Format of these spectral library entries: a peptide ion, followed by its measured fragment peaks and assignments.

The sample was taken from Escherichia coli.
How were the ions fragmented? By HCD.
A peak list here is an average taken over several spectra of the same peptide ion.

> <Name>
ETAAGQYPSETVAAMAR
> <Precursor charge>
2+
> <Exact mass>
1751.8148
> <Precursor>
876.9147
|mz|Relative intensity|Ion|
|:---|:---|:---|
|129.066|2.1|internal AG|
|129.102|3.5||
|136.076|1.7|imm. Y|
|143.081|1.7|internal AA|
|146.092|1.1||
|147.113|2.4||
|171.112|2.1|internal VA|
|175.119|6.8|y1|
|185.092|1.7|internal PS|
|186.087|5.7|internal GQ|
|195.075|1.3||
|201.123|3.6|internal TV|
|213.086|5.5|b2-H2O|
|231.097|1.9|b2|
|238.118|5.8||
|246.155|3.2|y2|
|247.107|1.2||
|257.124|8.0|internal AGQ|
|266.113|5.6||
|270.182|1.1||
|283.140|1.6||
|284.124|13.4|b3-H2O|
|302.134|7.4|b3|
|314.135|2.2|internal PSE|
|327.166|3.2||
|328.162|3.1|internal AAGQ|
|341.146|1.3||
|349.148|1.3|internal GQY|
|355.160|10.5|b4-H2O|
|373.172|2.9|b4|
|375.166|1.3||
|377.195|3.4|y3|
|394.169|1.6||
|397.171|1.2||
|412.182|5.3|b5-H2O|
|418.205|4.9||
|429.210|2.8||
|430.200|1.5||
|448.234|4.5|y4|
|491.220|2.0||
|516.760|3.6|y10++|
|519.273|6.5|y5|
|523.217|1.5||
|540.241|6.1|b6-H2O|
|541.233|1.8||
|558.254|4.4|b6|
|598.288|2.9|y11++|
|599.326|2.6||
|618.340|5.2|y6|
|656.330|1.3||
|676.294|1.4||
|686.278|1.2||
|703.305|4.9|b7-H2O|
|719.388|7.0|y7|
|721.313|2.5|b7|
|848.425|2.0|y8|
|935.461|6.4|y9|
|1014.499|2.8|y10-H2O|
|1032.513|100.0|y10|
|1195.577|31.7|y11|
|1306.613|1.8|y12-NH3|
|1323.637|4.8|y12|
|1380.658|16.6|y13|
|1451.693|2.5|y14|
Certainty: 99%

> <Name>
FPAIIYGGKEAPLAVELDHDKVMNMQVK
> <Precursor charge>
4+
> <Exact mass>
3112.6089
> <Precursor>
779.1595
|mz|Relative intensity|Ion|
|:---|:---|:---|
|217.136|5.1|a2|
|226.120|20.2||
|245.131|5.0|b2|
|316.168|5.4|b3|
|325.190|7.5||
|339.205|23.6||
|342.206|3.6||
|356.224|3.8||
|358.165|2.1||
|371.195|2.8||
|395.269|2.5||
|401.258|3.1|a4|
|410.279|3.9||
|429.254|3.3|b4|
|438.275|11.0||
|440.254|2.9||
|441.275|2.6||
|450.238|3.4||
|455.290|5.9||
|468.249|39.0||
|484.281|2.4||
|539.324|4.2||
|549.308|4.9||
|553.339|5.9||
|554.360|2.9||
|563.326|2.2||
|564.308|2.2||
|567.318|38.9||
|582.338|2.3||
|606.291|2.1||
|615.313|3.1|y10++|
|621.369|4.1||
|635.382|2.4||
|652.408|22.9||
|656.347|3.0|y17+++|
|662.395|4.0||
|663.378|4.7||
|666.389|7.0||
|680.403|100.0||
|734.451|6.2||
|742.404|2.7|y27++++|
|742.649|4.1|y27++++ iso1|
|742.896|3.7|y27++++ iso2|
|750.368|2.2|y6|
|751.481|14.7||
|761.468|2.2||
|762.455|2.2||
|793.895|2.0|y13++|
|803.751|2.1|y22+++|
|843.426|3.1|y14++|
|849.438|1.9|y7|
|858.112|5.5|y23+++|
|878.947|5.2|y15++|
|895.808|5.3|y24+++|
|910.585|5.7||
|933.504|3.2|y25+++|
|935.489|2.5|y16++|
|957.180|4.9|y26+++|
|977.533|2.4|y8|
|984.018|8.5|y17++|
|989.529|2.7|y27+++|
|1019.535|3.0|y18++|
|1084.058|2.7|y19++|
|1147.622|2.1|b11|
Certainty: 99%

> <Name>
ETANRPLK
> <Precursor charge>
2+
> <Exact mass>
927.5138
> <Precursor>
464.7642
|mz|Relative intensity|Ion|
|:---|:---|:---|
|101.071|7.2||
|102.055|13.7|a1|
|104.053|13.0||
|110.071|17.7||
|129.102|72.7|y1-H2O|
|130.086|36.8|y1-NH3|
|136.075|7.9||
|140.070|20.9||
|147.113|65.4|y1|
|158.081|8.4||
|173.092|5.8||
|175.119|17.2||
|177.102|7.7||
|185.092|23.8||
|203.102|17.3|a2|
|203.121|30.7||
|204.134|16.2||
|205.098|10.3||
|213.086|18.9|b2-H2O|
|216.134|20.5||
|223.063|10.8||
|226.118|9.5||
|231.096|12.0|b2|
|231.117|17.4||
|232.141|7.2||
|233.128|15.2||
|234.144|100.0||
|238.118|5.8||
|244.129|7.2||
|261.123|14.0||
|261.155|20.6||
|277.637|12.8|b5-H2O++|
|301.186|55.7||
|318.146|12.3||
|333.214|12.2||
|336.155|6.3||
|349.719|12.6|y6++|
|350.161|7.2||
|357.249|12.7|y3|
|359.028|12.7||
|361.026|41.6||
|400.244|22.1|y7++|
|429.088|6.5||
|429.214|7.0||
|431.086|17.0||
|446.241|22.9||
|446.754|6.3||
|455.759|82.3|p-H2O++|
|457.244|6.1||
|513.350|9.7|y4|
|554.267|28.2|b5-H2O|
|558.260|5.9||
|562.256|9.3||
|570.334|7.2||
|610.367|8.1|y5-NH3|
|627.393|25.4|y5|
|681.405|8.5|y6-NH3|
|698.429|58.5|y6|
|704.329|6.4||
|736.409|16.4||
|754.422|7.1|a7|
|764.404|18.4|b7-H2O|
|782.417|13.0|b7|
|799.477|11.6|y7|
Certainty: 99%